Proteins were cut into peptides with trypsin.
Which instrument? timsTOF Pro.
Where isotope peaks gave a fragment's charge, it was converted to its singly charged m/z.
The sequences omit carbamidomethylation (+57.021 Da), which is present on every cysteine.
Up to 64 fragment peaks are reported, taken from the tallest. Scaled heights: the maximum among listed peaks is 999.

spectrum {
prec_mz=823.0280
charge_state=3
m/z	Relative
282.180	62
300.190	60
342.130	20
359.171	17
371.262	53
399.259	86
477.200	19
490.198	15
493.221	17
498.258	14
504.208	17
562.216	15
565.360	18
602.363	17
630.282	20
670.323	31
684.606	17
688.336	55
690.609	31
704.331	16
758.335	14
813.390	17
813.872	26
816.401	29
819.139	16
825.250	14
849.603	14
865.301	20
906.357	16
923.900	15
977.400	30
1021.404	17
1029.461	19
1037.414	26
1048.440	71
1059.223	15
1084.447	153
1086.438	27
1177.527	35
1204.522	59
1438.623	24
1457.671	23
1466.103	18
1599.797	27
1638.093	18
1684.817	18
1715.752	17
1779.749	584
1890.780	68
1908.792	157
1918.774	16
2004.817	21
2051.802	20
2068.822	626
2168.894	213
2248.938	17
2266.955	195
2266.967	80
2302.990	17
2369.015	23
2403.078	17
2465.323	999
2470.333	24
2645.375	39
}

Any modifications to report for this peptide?
Yes, this peptide has oxidation on M17.

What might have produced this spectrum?
VTVVCEPEDYAGVAAEM(ox)HGSDSK, 99%

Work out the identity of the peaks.
282.18 b3-H2O, 300.19 b3, 342.13 int PED, 371.26 a4, 399.26 b4, 493.22 y5, 630.28 y6, 670.32 b6-H2O, 688.34 b6, 906.36 y8, 977.40 y9, 1029.46 b9, 1048.44 y10, 1084.45 y20²⁺, 1204.52 y12, 1438.62 y14, 1715.75 y17-CH4SO, 1779.75 y17, 1890.78 y18-H2O, 1908.79 y18, 2004.82 y19-CH4SO, 2051.80 y19-NH3, 2068.82 y19, 2248.94 y21-H2O, 2266.96 y21

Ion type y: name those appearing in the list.
y5, y6, y8, y9, y10, y12, y14, y17, y18, y19, y20 and y21.